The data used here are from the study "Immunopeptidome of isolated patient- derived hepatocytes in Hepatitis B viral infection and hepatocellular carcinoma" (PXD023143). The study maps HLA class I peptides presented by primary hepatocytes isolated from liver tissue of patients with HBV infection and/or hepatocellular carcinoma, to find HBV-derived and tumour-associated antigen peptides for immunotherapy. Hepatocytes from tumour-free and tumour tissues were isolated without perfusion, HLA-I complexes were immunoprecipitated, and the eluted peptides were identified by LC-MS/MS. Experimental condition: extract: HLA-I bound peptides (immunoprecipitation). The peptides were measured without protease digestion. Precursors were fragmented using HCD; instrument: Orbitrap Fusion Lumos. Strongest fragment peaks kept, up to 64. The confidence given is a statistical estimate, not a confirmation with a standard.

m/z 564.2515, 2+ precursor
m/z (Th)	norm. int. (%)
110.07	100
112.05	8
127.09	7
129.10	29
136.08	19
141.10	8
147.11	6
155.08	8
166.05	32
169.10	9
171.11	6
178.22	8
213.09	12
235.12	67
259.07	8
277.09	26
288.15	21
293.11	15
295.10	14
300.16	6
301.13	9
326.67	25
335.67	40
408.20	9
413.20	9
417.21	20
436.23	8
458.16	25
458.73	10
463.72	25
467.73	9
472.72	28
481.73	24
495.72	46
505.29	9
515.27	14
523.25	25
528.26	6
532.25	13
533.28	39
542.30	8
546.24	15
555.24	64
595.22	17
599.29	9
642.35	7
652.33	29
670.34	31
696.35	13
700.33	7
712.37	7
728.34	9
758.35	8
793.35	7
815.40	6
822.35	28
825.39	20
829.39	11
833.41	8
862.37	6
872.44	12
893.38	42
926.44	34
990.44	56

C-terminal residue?
Residue: methionine (M).

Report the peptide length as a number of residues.
10 residues.

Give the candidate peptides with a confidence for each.
HPAGGIHYEM[+15.9949] - very strong

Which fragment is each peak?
[(110.07, "immonium H"), (235.12, "b2+"), (555.24, "precursor-H2O++"), (990.44, "y9+"), (495.72, "y9++"), (893.38, "y8+"), (335.67, "b7++"), (533.28, "b6+"), (926.44, "y9-CH4SO+"), (166.05, "y1+"), (670.34, "b7+"), (652.33, "b7-H2O+"), (822.35, "y7+"), (472.72, "b9-H2O++"), (277.09, "y2-H2O+"), (326.67, "b7-H2O++"), (458.16, "y3+"), (463.72, "y9-CH4SO++"), (481.73, "b9++"), (288.15, "b3-H2O+"), (417.21, "b8++"), (136.08, "immonium Y"), (595.22, "y4+"), (293.11, "internal YE"), (295.10, "y2+"), (515.27, "b6-H2O+"), (532.25, "precursor-CH4SO++"), (829.39, "y8-CH4SO+"), (301.13, "internal HY"), (169.10, "internal PA"), (408.20, "b8-H2O++"), (505.29, "a6+"), (141.10, "internal PA-CO"), (833.41, "b8+"), (758.35, "y7-CH4SO+"), (642.35, "a7+"), (815.40, "b8-H2O+"), (171.11, "internal GI")]

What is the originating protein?
Tyrosine-protein phosphatase non-receptor type 12 (PTPN12, Q05209), residues 726 to 735.